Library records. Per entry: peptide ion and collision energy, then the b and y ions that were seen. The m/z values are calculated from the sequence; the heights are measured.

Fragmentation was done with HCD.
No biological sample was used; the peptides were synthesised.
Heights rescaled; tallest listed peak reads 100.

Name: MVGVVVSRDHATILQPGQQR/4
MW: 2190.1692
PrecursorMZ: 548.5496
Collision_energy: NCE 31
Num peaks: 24
175.119 3 y1+
231.116 9 b2+
288.138 3 b3+
293.159 26 y5++
303.178 2 y2+
387.206 2 b4+
418.220 2 b12+++
431.236 4 y3+
486.274 2 b5+
488.258 13 y4+
540.785 3 b10++
569.308 2 y15+++
576.303 6 b11++
585.310 100 y5+
624.844 6 y11++
626.827 24 b12++
654.361 2 y18+++
682.357 2 y12++
683.369 16 b13++
713.369 6 y6+
739.911 14 b14++
803.924 3 y14++
826.453 3 y7+
853.458 2 y15++

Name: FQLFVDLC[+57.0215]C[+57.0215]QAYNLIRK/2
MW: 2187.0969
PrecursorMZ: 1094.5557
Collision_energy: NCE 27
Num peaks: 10
276.134 100 b2+
303.214 33 y2+
389.218 67 b3+
536.287 33 b4+
750.382 33 b6+
900.450 67 y14++
956.992 100 y15++
1325.645 33 y10+
1438.729 33 y11+
1553.756 33 y12+

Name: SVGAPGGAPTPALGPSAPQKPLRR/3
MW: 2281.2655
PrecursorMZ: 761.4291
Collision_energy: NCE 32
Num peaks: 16
175.119 5 y1+
187.108 13 b2+
244.129 40 b3+
315.166 8 b4+
603.857 3 y11++
660.399 2 y12++
744.444 14 y14++
794.968 3 y15++
843.494 55 y16++
879.013 4 y17++
907.523 10 y18++
936.034 19 y19++
976.534 6 b22++
984.560 100 y20++
1020.079 1 y21++
1048.590 12 y22++

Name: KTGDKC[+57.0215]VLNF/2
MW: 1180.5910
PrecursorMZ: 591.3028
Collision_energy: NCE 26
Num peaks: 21
166.086 33 y1+
230.150 14 b2+
280.129 97 y2+
287.171 1 b3+
345.666 1 b6++
393.213 16 y3+
395.200 8 b7++
402.198 20 b4+
451.742 35 b8++
492.282 1 y4+
508.763 100 b9++
530.293 12 b5+
652.312 4 y5+
690.324 5 b6+
780.407 9 y6+
789.392 29 b7+
895.434 2 y7+
902.476 80 b8+
952.456 24 y8+
1016.519 7 b9+
1053.503 41 y9+

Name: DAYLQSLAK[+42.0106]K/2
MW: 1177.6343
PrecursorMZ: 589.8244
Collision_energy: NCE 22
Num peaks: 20
147.113 21 y1+
187.071 13 b2+
317.218 13 y2+
350.135 89 b3+
358.719 3 y6++
388.255 25 y3+
415.261 9 y7++
463.219 38 b4+
496.792 72 y8++
501.340 16 y4+
532.311 1 y9++
588.372 70 y5+
591.277 14 b5+
678.309 6 b6+
716.430 100 y6+
791.393 5 b7+
829.514 74 y7+
862.430 5 b8+
992.578 22 y8+
1032.536 13 b9+

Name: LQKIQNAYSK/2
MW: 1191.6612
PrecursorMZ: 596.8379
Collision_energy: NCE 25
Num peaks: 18
147.113 8 y1+
234.145 17 y2+
242.150 72 b2+
370.245 11 b3+
397.208 7 y3+
468.245 5 y4+
476.267 78 y8++
483.329 22 b4+
540.296 26 y9++
582.288 14 y5+
611.388 6 b5+
710.347 33 y6+
725.430 2 b6+
796.468 4 b7+
823.431 61 y7+
951.526 100 y8+
959.531 11 b8+
1046.563 6 b9+

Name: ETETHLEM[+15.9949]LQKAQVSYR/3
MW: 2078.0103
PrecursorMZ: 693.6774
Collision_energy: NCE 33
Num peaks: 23
175.119 22 y1+
231.098 10 b2+
338.182 4 y2+
425.214 18 y3+
426.240 18 y7++
524.283 30 y4+
598.247 8 b5+
620.329 4 y10++
652.341 60 y5+
684.851 20 y11++
711.331 10 b6+
723.378 100 y6+
741.393 22 y12++
809.922 18 y13++
840.373 10 b7+
851.473 52 y7+
860.446 14 y14++
924.967 10 y15++
979.532 16 y8+
987.409 14 b8+
1092.616 8 y9+
1100.493 4 b9+
1228.551 4 b10+

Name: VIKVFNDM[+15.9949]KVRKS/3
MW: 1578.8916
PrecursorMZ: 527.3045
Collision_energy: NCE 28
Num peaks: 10
106.050 7 y1+
213.160 16 b2+
382.726 16 y6++
390.246 2 y3+
440.323 4 b4+
570.795 18 y9++
620.329 33 y10++
684.377 100 y11++
740.919 9 y12++
816.461 4 b7+

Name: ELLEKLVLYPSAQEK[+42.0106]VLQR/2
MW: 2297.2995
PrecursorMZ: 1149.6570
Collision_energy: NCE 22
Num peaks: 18
175.119 1 y1+
243.134 1 b2+
416.262 3 y3+
485.261 5 b4+
613.356 5 b5+
726.440 15 b6+
825.508 25 b7+
907.530 6 y15++
938.592 34 b8+
972.052 2 y16++
1028.594 6 y17++
1100.606 5 y9+
1101.655 72 b9+
1197.659 100 y10+
1360.722 44 y11+
1473.806 28 y12+
1572.874 15 y13+
1685.958 6 y14+

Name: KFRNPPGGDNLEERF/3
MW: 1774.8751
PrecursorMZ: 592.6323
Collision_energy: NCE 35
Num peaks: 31
166.086 12 y1+
273.661 8 b4++
322.187 69 y2+
347.182 3 y5++
370.714 14 b6++
399.224 6 b7++
427.735 7 b8++
432.272 10 b3+
451.230 68 y3+
485.249 30 b9++
542.270 35 b10++
546.315 61 b4+
567.265 16 y10++
580.273 100 y4+
598.812 9 b11++
615.791 34 y11++
643.367 15 b5+
663.333 5 b12++
693.357 51 y5+
750.863 42 y13++
797.442 6 b7+
807.400 46 y6+
824.397 75 y14++
854.463 6 b8+
922.427 13 y7+
969.490 18 b9+
979.448 15 y8+
1036.469 48 y9+
1083.533 15 b10+
1133.522 34 y10+
1230.575 4 y11+